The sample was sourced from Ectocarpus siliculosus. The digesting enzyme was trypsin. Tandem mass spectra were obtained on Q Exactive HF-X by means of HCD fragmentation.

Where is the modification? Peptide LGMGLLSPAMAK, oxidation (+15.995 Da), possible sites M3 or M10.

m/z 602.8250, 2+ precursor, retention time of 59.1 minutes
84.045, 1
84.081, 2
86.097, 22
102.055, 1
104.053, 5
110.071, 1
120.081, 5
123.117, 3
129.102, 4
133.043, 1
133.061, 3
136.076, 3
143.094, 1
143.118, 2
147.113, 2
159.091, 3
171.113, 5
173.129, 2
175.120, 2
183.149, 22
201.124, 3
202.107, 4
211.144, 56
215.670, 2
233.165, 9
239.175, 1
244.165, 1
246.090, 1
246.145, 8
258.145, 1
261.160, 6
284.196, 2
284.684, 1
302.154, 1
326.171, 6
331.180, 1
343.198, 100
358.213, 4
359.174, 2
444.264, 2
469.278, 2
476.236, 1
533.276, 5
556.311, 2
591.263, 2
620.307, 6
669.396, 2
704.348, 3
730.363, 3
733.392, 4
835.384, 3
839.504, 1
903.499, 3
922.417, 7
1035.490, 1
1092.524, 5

Looking at y5 at 533.276, y6 at 620.307 and y7 at 733.392, the match is with M10, not with M3. M10 is the modified position, so the peptide reads LGMGLLSPAM(ox)AK.

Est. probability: 0.99
Labelled peaks: imm(K-NH3) 84.081 | imm(L/I) 86.097 | imm(M) 104.053 | y1-H2O 129.102 | a2 143.118 | y1 147.113 | b2 171.113 | y2-NH3 201.124 | b3 302.154 | a4 331.180 | b4 359.174 | y5-CH4SO 469.278 | y5 533.276 | y6-CH4SO 556.311 | y6 620.307 | y7-CH4SO 669.396 | y7 733.392 | y9-CH4SO 839.504 | y9 903.499